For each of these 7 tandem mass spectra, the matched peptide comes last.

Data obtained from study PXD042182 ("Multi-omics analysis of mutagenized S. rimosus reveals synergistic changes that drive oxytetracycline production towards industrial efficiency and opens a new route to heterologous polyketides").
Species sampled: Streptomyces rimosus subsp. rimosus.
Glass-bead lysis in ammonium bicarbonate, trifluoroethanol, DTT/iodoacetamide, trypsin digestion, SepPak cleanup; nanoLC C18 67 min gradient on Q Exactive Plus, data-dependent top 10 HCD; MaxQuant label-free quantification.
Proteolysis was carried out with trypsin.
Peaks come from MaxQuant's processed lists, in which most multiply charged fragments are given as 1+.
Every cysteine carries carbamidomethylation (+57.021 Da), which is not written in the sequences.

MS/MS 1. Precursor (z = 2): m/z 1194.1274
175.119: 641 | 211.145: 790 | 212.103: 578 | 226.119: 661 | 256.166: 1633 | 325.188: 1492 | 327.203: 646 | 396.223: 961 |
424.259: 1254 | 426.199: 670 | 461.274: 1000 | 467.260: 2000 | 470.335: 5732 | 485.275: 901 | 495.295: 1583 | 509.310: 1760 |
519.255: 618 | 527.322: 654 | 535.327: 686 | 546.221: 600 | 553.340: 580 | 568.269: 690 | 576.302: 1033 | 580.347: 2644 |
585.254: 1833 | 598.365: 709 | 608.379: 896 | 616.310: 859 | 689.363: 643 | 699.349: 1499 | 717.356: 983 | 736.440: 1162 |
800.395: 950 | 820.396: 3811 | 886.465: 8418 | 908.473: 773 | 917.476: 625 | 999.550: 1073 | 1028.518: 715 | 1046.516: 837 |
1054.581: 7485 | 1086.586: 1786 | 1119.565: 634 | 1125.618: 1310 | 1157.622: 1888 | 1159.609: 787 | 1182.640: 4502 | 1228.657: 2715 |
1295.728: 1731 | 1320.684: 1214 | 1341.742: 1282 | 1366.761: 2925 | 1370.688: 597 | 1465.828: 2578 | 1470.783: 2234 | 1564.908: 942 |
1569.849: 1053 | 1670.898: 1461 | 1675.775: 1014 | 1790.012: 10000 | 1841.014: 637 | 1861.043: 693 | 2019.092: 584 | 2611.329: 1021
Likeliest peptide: TPSGGFGLTVEIAASIPNVDAATAK
Conf.: 99%
Close rivals: none in contention
Peak identities:
175.119: 641 "?" | 211.145: 790 "?" | 212.103: 578 "?" | 226.119: 661 "?" | 256.166: 1633 "internal-IAA" | 325.188: 1492 "internal-IPN" | 327.203: 646 "?" | 396.223: 961 "?" |
424.259: 1254 "internal-IPNV" | 426.199: 670 "internal-PNVD" | 461.274: 1000 "y5" | 467.260: 2000 "?" | 470.335: 5732 "?" | 485.275: 901 "?" | 495.295: 1583 "?" | 509.310: 1760 "?" |
519.255: 618 "?" | 527.322: 654 "?" | 535.327: 686 "?" | 546.221: 600 "?" | 553.340: 580 "?" | 568.269: 690 "?" | 576.302: 1033 "y6" | 580.347: 2644 "?" |
585.254: 1833 "?" | 598.365: 709 "?" | 608.379: 896 "?" | 616.310: 859 "?" | 689.363: 643 "a8" | 699.349: 1499 "b8-H2O" | 717.356: 983 "b8" | 736.440: 1162 "?" |
800.395: 950 "b9-H2O" | 820.396: 3811 "?" | 886.465: 8418 "y9" | 908.473: 773 "?" | 917.476: 625 "b10" | 999.550: 1073 "y10" | 1028.518: 715 "b11-H2O" | 1046.516: 837 "b11" |
1054.581: 7485 "?" | 1086.586: 1786 "y11" | 1119.565: 634 "?" | 1125.618: 1310 "?" | 1157.622: 1888 "y12" | 1159.609: 787 "b12" | 1182.640: 4502 "?" | 1228.657: 2715 "y13" |
1295.728: 1731 "?" | 1320.684: 1214 "?" | 1341.742: 1282 "y14" | 1366.761: 2925 "?" | 1370.688: 597 "b15-H2O" | 1465.828: 2578 "?" | 1470.783: 2234 "y15" | 1564.908: 942 "?" |
1569.849: 1053 "y16" | 1670.898: 1461 "y17" | 1675.775: 1014 "?" | 1790.012: 10000 "?" | 1841.014: 637 "y19" | 1861.043: 693 "?" | 2019.092: 584 "?" | 2611.329: 1021 "?"

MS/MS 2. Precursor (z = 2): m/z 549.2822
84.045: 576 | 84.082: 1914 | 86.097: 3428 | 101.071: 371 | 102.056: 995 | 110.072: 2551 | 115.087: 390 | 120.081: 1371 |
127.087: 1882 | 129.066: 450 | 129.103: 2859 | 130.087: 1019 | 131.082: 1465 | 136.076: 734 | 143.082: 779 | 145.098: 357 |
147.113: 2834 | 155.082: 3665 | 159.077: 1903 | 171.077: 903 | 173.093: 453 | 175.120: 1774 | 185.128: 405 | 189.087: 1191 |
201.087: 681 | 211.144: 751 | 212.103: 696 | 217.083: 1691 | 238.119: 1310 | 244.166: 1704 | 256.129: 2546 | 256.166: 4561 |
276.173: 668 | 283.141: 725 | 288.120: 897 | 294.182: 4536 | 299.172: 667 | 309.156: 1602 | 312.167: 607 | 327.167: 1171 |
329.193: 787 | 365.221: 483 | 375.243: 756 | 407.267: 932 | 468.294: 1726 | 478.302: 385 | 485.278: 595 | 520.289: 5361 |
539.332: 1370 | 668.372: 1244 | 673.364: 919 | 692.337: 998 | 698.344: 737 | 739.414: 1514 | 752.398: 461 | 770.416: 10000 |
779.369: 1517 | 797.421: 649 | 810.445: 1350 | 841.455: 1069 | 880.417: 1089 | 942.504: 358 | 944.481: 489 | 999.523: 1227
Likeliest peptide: SAEAAEAPVPR
Conf.: 90%
Close rivals: none in contention
Peak identities:
84.045: 576 "imm E-H2O" | 84.082: 1914 "?" | 86.097: 3428 "?" | 101.071: 371 "?" | 102.056: 995 "imm E" | 110.072: 2551 "?" | 115.087: 390 "?" | 120.081: 1371 "?" |
127.087: 1882 "?" | 129.066: 450 "?" | 129.103: 2859 "?" | 130.087: 1019 "?" | 131.082: 1465 "a2" | 136.076: 734 "?" | 143.082: 779 "?" | 145.098: 357 "?" |
147.113: 2834 "?" | 155.082: 3665 "?" | 159.077: 1903 "b2" | 171.077: 903 "?" | 173.093: 453 "?" | 175.120: 1774 "y1" | 185.128: 405 "?" | 189.087: 1191 "?" |
201.087: 681 "?" | 211.144: 751 "?" | 212.103: 696 "?" | 217.083: 1691 "?" | 238.119: 1310 "?" | 244.166: 1704 "?" | 256.129: 2546 "?" | 256.166: 4561 "?" |
276.173: 668 "?" | 283.141: 725 "?" | 288.120: 897 "b3" | 294.182: 4536 "?" | 299.172: 667 "?" | 309.156: 1602 "?" | 312.167: 607 "?" | 327.167: 1171 "?" |
329.193: 787 "?" | 365.221: 483 "?" | 375.243: 756 "?" | 407.267: 932 "?" | 468.294: 1726 "y4" | 478.302: 385 "?" | 485.278: 595 "?" | 520.289: 5361 "?" |
539.332: 1370 "y5" | 668.372: 1244 "y6" | 673.364: 919 "?" | 692.337: 998 "?" | 698.344: 737 "?" | 739.414: 1514 "y7" | 752.398: 461 "?" | 770.416: 10000 "?" |
779.369: 1517 "?" | 797.421: 649 "?" | 810.445: 1350 "y8" | 841.455: 1069 "?" | 880.417: 1089 "?" | 942.504: 358 "?" | 944.481: 489 "?" | 999.523: 1227 "?"

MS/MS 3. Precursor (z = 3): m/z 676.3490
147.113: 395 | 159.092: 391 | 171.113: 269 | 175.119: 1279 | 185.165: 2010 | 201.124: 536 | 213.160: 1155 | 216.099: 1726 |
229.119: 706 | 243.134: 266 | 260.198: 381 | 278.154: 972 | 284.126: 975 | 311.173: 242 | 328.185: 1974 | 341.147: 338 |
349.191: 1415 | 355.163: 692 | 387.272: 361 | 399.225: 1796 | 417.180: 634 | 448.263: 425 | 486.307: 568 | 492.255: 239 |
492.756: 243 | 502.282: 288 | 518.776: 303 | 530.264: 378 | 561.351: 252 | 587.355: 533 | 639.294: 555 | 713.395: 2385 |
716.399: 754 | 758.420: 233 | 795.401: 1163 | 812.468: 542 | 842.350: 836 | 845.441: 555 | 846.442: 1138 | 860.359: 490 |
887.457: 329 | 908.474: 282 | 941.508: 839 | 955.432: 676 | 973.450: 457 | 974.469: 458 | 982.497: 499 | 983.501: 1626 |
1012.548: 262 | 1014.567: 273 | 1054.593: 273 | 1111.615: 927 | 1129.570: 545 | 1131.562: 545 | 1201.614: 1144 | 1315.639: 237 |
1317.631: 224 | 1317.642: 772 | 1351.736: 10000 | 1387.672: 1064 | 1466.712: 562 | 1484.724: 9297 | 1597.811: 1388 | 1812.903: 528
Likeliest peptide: M(+15.99)THASTAGSLLEVPNDLVR
Conf.: 90%
Close rivals: none in contention
Peak identities:
147.113: 395 "?" | 159.092: 391 "?" | 171.113: 269 "?" | 175.119: 1279 "y1" | 185.165: 2010 "?" | 201.124: 536 "?" | 213.160: 1155 "?" | 216.099: 1726 "?" |
229.119: 706 "?" | 243.134: 266 "?" | 260.198: 381 "?" | 278.154: 972 "?" | 284.126: 975 "?" | 311.173: 242 "?" | 328.185: 1974 "?" | 341.147: 338 "?" |
349.191: 1415 "?" | 355.163: 692 "?" | 387.272: 361 "y3" | 399.225: 1796 "?" | 417.180: 634 "?" | 448.263: 425 "?" | 486.307: 568 "?" | 492.255: 239 "?" |
492.756: 243 "?" | 502.282: 288 "?" | 518.776: 303 "?" | 530.264: 378 "?" | 561.351: 252 "?" | 587.355: 533 "?" | 639.294: 555 "?" | 713.395: 2385 "y6" |
716.399: 754 "?" | 758.420: 233 "?" | 795.401: 1163 "?" | 812.468: 542 "y7" | 842.350: 836 "b9-H2O" | 845.441: 555 "?" | 846.442: 1138 "?" | 860.359: 490 "b9" |
887.457: 329 "?" | 908.474: 282 "?" | 941.508: 839 "y8" | 955.432: 676 "b10-H2O" | 973.450: 457 "b10" | 974.469: 458 "?" | 982.497: 499 "?" | 983.501: 1626 "?" |
1012.548: 262 "?" | 1014.567: 273 "?" | 1054.593: 273 "y9" | 1111.615: 927 "?" | 1129.570: 545 "?" | 1131.562: 545 "?" | 1201.614: 1144 "?" | 1315.639: 237 "?" |
1317.631: 224 "?" | 1317.642: 772 "?" | 1351.736: 10000 "?" | 1387.672: 1064 "?" | 1466.712: 562 "?" | 1484.724: 9297 "?" | 1597.811: 1388 "?" | 1812.903: 528 "?"

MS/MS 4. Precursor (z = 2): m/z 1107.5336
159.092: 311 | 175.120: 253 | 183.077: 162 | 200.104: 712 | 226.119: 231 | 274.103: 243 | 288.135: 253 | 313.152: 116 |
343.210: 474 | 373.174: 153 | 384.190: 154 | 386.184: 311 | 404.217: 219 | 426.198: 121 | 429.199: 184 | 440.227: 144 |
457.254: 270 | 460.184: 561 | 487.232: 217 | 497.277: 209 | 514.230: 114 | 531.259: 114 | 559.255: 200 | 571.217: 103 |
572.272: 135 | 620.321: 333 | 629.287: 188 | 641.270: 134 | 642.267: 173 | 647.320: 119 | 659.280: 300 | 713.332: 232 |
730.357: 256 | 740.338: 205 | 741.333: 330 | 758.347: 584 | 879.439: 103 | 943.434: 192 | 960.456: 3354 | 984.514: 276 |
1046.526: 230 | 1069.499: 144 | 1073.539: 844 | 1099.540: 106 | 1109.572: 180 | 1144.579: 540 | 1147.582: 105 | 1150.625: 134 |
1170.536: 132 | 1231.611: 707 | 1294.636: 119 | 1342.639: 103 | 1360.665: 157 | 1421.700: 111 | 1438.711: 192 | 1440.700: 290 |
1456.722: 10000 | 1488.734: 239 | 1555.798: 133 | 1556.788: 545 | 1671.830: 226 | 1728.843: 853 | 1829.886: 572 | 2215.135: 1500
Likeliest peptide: AQWTGDVPQSALPNEYNPAR
Conf.: 99%
Close rivals: none in contention
Peak identities:
159.092: 311 "imm W" | 175.120: 253 "y1" | 183.077: 162 "b2-NH3" | 200.104: 712 "b2" | 226.119: 231 "internal-PQ" | 274.103: 243 "internal-TGD" | 288.135: 253 "internal-WT" | 313.152: 116 "internal-PQS" |
343.210: 474 "y3" | 373.174: 153 "internal-TGDV" | 384.190: 154 "internal-PQSA" | 386.184: 311 "b3" | 404.217: 219 "?" | 426.198: 121 "?" | 429.199: 184 "?" | 440.227: 144 "y4-NH3" |
457.254: 270 "y4" | 460.184: 561 "internal-WTGD" | 487.232: 217 "b4" | 497.277: 209 "internal-PQSAL" | 514.230: 114 "?" | 531.259: 114 "?" | 559.255: 200 "?" | 571.217: 103 "?" |
572.272: 135 "?" | 620.321: 333 "y5" | 629.287: 188 "?" | 641.270: 134 "b6-H2O" | 642.267: 173 "?" | 647.320: 119 "?" | 659.280: 300 "b6" | 713.332: 232 "?" |
730.357: 256 "a7" | 740.338: 205 "b7-H2O" | 741.333: 330 "?" | 758.347: 584 "b7" | 879.439: 103 "?" | 943.434: 192 "y8-NH3" | 960.456: 3354 "y8" | 984.514: 276 "?" |
1046.526: 230 "?" | 1069.499: 144 "?" | 1073.539: 844 "y9" | 1099.540: 106 "?" | 1109.572: 180 "?" | 1144.579: 540 "y10" | 1147.582: 105 "?" | 1150.625: 134 "?" |
1170.536: 132 "?" | 1231.611: 707 "y11" | 1294.636: 119 "?" | 1342.639: 103 "y12-NH3" | 1360.665: 157 "?" | 1421.700: 111 "?" | 1438.711: 192 "y13-H2O" | 1440.700: 290 "?" |
1456.722: 10000 "y13" | 1488.734: 239 "?" | 1555.798: 133 "y14" | 1556.788: 545 "?" | 1671.830: 226 "?" | 1728.843: 853 "?" | 1829.886: 572 "?" | 2215.135: 1500 "?"

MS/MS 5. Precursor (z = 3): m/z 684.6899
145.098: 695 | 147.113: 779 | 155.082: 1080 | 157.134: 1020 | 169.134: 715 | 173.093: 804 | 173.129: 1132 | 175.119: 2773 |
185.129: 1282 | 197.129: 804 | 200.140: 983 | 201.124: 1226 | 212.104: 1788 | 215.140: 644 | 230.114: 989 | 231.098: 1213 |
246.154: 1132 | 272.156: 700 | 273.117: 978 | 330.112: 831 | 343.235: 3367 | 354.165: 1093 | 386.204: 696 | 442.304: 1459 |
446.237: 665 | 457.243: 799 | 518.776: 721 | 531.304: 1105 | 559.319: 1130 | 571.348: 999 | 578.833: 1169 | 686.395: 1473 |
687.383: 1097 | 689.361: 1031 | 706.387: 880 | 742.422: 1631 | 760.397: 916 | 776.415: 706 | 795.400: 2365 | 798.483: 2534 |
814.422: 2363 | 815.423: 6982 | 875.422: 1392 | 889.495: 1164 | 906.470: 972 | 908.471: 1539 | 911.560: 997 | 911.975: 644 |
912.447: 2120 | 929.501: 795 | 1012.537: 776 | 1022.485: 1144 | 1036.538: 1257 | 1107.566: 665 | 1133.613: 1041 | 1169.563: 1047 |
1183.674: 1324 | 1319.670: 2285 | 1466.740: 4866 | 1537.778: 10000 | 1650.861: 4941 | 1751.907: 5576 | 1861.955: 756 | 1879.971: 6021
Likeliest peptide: ATGATIAFGEAAETGYPIRR
Conf.: 90%
Close rivals: none in contention
Peak identities:
145.098: 695 "a2" | 147.113: 779 "?" | 155.082: 1080 "b2-H2O" | 157.134: 1020 "internal-IA-CO" | 169.134: 715 "?" | 173.093: 804 "b2" | 173.129: 1132 "?" | 175.119: 2773 "y1" |
185.129: 1282 "internal-IA" | 197.129: 804 "internal-TI-H2O" | 200.140: 983 "?" | 201.124: 1226 "?" | 212.104: 1788 "b3-H2O" | 215.140: 644 "internal-TI" | 230.114: 989 "b3" | 231.098: 1213 "internal-ET" |
246.154: 1132 "?" | 272.156: 700 "?" | 273.117: 978 "?" | 330.112: 831 "?" | 343.235: 3367 "?" | 354.165: 1093 "?" | 386.204: 696 "?" | 442.304: 1459 "?" |
446.237: 665 "?" | 457.243: 799 "?" | 518.776: 721 "?" | 531.304: 1105 "?" | 559.319: 1130 "?" | 571.348: 999 "?" | 578.833: 1169 "?" | 686.395: 1473 "?" |
687.383: 1097 "?" | 689.361: 1031 "?" | 706.387: 880 "?" | 742.422: 1631 "?" | 760.397: 916 "?" | 776.415: 706 "?" | 795.400: 2365 "?" | 798.483: 2534 "?" |
814.422: 2363 "?" | 815.423: 6982 "?" | 875.422: 1392 "?" | 889.495: 1164 "?" | 906.470: 972 "?" | 908.471: 1539 "?" | 911.560: 997 "?" | 911.975: 644 "y17++" |
912.447: 2120 "?" | 929.501: 795 "?" | 1012.537: 776 "?" | 1022.485: 1144 "?" | 1036.538: 1257 "?" | 1107.566: 665 "?" | 1133.613: 1041 "y10" | 1169.563: 1047 "?" |
1183.674: 1324 "?" | 1319.670: 2285 "y12" | 1466.740: 4866 "y13" | 1537.778: 10000 "y14" | 1650.861: 4941 "y15" | 1751.907: 5576 "y16" | 1861.955: 756 "y18-H2O" | 1879.971: 6021 "y18"

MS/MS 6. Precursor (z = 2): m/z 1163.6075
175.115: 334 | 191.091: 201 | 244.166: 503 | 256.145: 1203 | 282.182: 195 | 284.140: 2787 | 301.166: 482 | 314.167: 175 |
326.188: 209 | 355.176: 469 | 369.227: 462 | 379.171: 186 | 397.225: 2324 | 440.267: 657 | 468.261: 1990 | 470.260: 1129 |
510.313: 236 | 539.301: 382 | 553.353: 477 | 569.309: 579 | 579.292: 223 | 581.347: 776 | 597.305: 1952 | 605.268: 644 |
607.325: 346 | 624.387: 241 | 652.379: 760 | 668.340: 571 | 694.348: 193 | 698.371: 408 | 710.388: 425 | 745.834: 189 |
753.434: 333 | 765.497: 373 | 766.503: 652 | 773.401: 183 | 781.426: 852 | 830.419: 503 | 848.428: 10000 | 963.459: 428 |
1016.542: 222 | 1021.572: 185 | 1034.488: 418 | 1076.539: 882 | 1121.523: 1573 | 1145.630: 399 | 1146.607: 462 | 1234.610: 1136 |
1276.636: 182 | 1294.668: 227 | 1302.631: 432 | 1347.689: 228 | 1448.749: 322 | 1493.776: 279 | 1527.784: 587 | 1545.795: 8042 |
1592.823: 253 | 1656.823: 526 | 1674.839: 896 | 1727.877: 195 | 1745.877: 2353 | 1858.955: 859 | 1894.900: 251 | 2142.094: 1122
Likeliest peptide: LAPWLAEPTLISADPGSHPEPK
Conf.: 99%
Close rivals: none in contention
Peak identities:
175.115: 334 "?" | 191.091: 201 "?" | 244.166: 503 "y2" | 256.145: 1203 "internal-PW-CO" | 282.182: 195 "b3" | 284.140: 2787 "internal-PW" | 301.166: 482 "?" | 314.167: 175 "?" |
326.188: 209 "?" | 355.176: 469 "internal-APW" | 369.227: 462 "?" | 379.171: 186 "internal-PGSH" | 397.225: 2324 "internal-PWL" | 440.267: 657 "a4" | 468.261: 1990 "b4" | 470.260: 1129 "y4" |
510.313: 236 "?" | 539.301: 382 "?" | 553.353: 477 "a5" | 569.309: 579 "?" | 579.292: 223 "?" | 581.347: 776 "b5" | 597.305: 1952 "internal-PWLAE" | 605.268: 644 "internal-PGSHPE" |
607.325: 346 "y5" | 624.387: 241 "a6" | 652.379: 760 "b6" | 668.340: 571 "?" | 694.348: 193 "y6" | 698.371: 408 "?" | 710.388: 425 "?" | 745.834: 189 "?" |
753.434: 333 "a7" | 765.497: 373 "?" | 766.503: 652 "?" | 773.401: 183 "y15++" | 781.426: 852 "b7" | 830.419: 503 "y8-H2O" | 848.428: 10000 "y8" | 963.459: 428 "y9" |
1016.542: 222 "?" | 1021.572: 185 "?" | 1034.488: 418 "y10" | 1076.539: 882 "?" | 1121.523: 1573 "y11" | 1145.630: 399 "?" | 1146.607: 462 "?" | 1234.610: 1136 "y12" |
1276.636: 182 "?" | 1294.668: 227 "?" | 1302.631: 432 "?" | 1347.689: 228 "y13" | 1448.749: 322 "y14" | 1493.776: 279 "?" | 1527.784: 587 "y15-H2O" | 1545.795: 8042 "y15" |
1592.823: 253 "?" | 1656.823: 526 "y16-H2O" | 1674.839: 896 "y16" | 1727.877: 195 "y17-H2O" | 1745.877: 2353 "y17" | 1858.955: 859 "y18" | 1894.900: 251 "?" | 2142.094: 1122 "y20"

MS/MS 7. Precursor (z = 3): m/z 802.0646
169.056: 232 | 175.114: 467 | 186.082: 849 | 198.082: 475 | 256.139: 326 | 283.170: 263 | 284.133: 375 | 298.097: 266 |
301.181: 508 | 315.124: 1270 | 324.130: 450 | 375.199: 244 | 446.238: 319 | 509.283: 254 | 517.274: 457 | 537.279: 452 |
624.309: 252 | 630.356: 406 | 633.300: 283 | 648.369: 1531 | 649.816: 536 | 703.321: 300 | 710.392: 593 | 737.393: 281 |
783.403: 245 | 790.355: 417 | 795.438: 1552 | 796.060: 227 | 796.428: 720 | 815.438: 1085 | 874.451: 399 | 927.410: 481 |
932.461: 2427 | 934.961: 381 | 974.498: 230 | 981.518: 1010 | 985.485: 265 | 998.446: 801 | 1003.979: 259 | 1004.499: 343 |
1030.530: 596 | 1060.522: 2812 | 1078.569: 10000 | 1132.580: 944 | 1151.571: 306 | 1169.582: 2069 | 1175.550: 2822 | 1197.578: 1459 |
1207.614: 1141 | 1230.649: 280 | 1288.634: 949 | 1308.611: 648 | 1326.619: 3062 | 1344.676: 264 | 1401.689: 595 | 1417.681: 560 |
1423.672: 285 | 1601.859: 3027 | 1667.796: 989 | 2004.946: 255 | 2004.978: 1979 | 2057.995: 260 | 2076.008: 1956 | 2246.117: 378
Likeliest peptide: GTGIAHSIHEGHEPWFGTLTTR
Conf.: 99%
Close rivals: none in contention
Peak identities:
169.056: 232 "?" | 175.114: 467 "?" | 186.082: 849 "?" | 198.082: 475 "?" | 256.139: 326 "?" | 283.170: 263 "?" | 284.133: 375 "?" | 298.097: 266 "?" |
301.181: 508 "?" | 315.124: 1270 "?" | 324.130: 450 "internal-HEG" | 375.199: 244 "?" | 446.238: 319 "?" | 509.283: 254 "a6" | 517.274: 457 "?" | 537.279: 452 "b6" |
624.309: 252 "b7" | 630.356: 406 "y6-H2O" | 633.300: 283 "?" | 648.369: 1531 "y6" | 649.816: 536 "?" | 703.321: 300 "?" | 710.392: 593 "?" | 737.393: 281 "b8" |
783.403: 245 "?" | 790.355: 417 "?" | 795.438: 1552 "y7" | 796.060: 227 "precursor-H2O+++" | 796.428: 720 "?" | 815.438: 1085 "?" | 874.451: 399 "b9" | 927.410: 481 "?" |
932.461: 2427 "?" | 934.961: 381 "?" | 974.498: 230 "?" | 981.518: 1010 "y8" | 985.485: 265 "b10-H2O" | 998.446: 801 "?" | 1003.979: 259 "?" | 1004.499: 343 "?" |
1030.530: 596 "?" | 1060.522: 2812 "b11" | 1078.569: 10000 "y9" | 1132.580: 944 "?" | 1151.571: 306 "?" | 1169.582: 2069 "a12" | 1175.550: 2822 "?" | 1197.578: 1459 "b12" |
1207.614: 1141 "y10" | 1230.649: 280 "?" | 1288.634: 949 "?" | 1308.611: 648 "b13-H2O" | 1326.619: 3062 "b13" | 1344.676: 264 "y11" | 1401.689: 595 "y12" | 1417.681: 560 "?" |
1423.672: 285 "b14" | 1601.859: 3027 "?" | 1667.796: 989 "y14" | 2004.946: 255 "?" | 2004.978: 1979 "y17" | 2057.995: 260 "y18-H2O" | 2076.008: 1956 "y18" | 2246.117: 378 "y20"